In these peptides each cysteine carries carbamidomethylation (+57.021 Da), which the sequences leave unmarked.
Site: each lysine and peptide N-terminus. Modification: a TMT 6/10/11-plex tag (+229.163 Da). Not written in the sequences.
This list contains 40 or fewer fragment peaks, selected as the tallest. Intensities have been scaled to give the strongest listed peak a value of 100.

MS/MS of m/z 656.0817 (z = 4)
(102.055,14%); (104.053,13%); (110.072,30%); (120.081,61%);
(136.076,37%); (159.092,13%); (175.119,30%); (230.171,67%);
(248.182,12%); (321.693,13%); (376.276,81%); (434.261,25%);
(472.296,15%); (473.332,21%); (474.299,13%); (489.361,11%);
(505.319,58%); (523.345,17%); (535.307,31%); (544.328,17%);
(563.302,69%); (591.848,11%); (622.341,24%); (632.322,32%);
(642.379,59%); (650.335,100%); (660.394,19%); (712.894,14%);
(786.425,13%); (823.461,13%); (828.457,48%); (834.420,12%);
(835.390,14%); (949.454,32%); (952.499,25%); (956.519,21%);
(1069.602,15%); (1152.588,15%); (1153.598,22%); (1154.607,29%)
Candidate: GFESPSDNSSAMLLQWHEK
Assignment confidence: 99%
Molecular formula: C110[13C]8H179N27[15N]2O36S
Calculated mass: 2620.2997 Da
Precursor error: -0.8 ppm
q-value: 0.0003
Species: Homo sapiens
Residues whose order the peaks leave open: G1-F2, P5-S6, N8-M12
Interpreted peaks:
(102.055,14%) (imm(E)); (104.053,13%) (imm(M)); (110.072,30%) (imm(H)); (120.081,61%) (imm(F));
(136.076,37%) (?); (159.092,13%) (imm(W)); (175.119,30%) (?); (230.171,67%) (cleaved tag);
(248.182,12%) (?); (321.693,13%) (y3(2+)); (376.276,81%) (y1); (434.261,25%) (b2);
(472.296,15%) (?); (473.332,21%) (?); (474.299,13%) (?); (489.361,11%) (?);
(505.319,58%) (y2); (523.345,17%) (?); (535.307,31%) (y6(2+)); (544.328,17%) (?);
(563.302,69%) (b3); (591.848,11%) (y7(2+)); (622.341,24%) (a4); (632.322,32%) (b4-18);
(642.379,59%) (y3); (650.335,100%) (b4); (660.394,19%) (?); (712.894,14%) (?);
(786.425,13%) (?); (823.461,13%) (?); (828.457,48%) (y4); (834.420,12%) (b6);
(835.390,14%) (?); (949.454,32%) (b7); (952.499,25%) (?); (956.519,21%) (y5);
(1069.602,15%) (y6); (1152.588,15%) (?); (1153.598,22%) (?); (1154.607,29%) (?)

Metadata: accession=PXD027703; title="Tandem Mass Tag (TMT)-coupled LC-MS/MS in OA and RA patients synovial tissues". The sample was prepared from Homo sapiens. Conditions of this sample: run type: fraction series; material: synovial tissue; mixed groups: rheumatoid arthritis pools and osteoarthritis pools; extract: high pH reversed-phase peptide fraction. The sample was digested using trypsin. The peptide ions were fragmented by HCD; the mass spectrometer was Q Exactive.